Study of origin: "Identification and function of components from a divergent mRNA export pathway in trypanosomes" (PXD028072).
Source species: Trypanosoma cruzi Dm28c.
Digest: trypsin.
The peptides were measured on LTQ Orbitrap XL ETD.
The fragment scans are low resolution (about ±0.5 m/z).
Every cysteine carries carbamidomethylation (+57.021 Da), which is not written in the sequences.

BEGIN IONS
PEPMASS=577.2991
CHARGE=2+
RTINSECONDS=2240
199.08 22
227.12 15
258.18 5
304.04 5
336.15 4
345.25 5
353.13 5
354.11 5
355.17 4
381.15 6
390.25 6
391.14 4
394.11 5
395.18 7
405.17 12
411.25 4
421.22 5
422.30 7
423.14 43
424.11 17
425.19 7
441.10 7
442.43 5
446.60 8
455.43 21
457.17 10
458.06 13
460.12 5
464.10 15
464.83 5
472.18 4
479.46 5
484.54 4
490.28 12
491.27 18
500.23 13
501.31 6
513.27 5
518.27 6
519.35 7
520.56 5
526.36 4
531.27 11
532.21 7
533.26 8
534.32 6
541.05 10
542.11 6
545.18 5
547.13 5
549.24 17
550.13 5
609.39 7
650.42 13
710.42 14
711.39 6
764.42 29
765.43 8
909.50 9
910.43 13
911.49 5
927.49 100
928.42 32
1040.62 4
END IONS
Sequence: LLYNTCIEK
Assignment confidence: firm
PTMs: only the fixed ones
Elemental formula: C51H84N12O16S
Explained intensity: 42%
Bond coverage: 6 of 8
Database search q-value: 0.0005
Measured neutral mass: 1152.584 Da
Stretches of unproven order: I7-K9
Peak identities: 227.12 b2; 258.18 y2-H2O; 390.25 b3; 455.43 y7-H2O²⁺; 531.27 y4-H2O; 549.24 y4; 550.13 y4+i; 650.42 y5; 764.42 y6; 765.43 b6; 909.50 y7-H2O; 910.43 y7-NH3; 911.49 y7-NH3+i; 927.49 y7; 928.42 y7+i; 1040.62 y8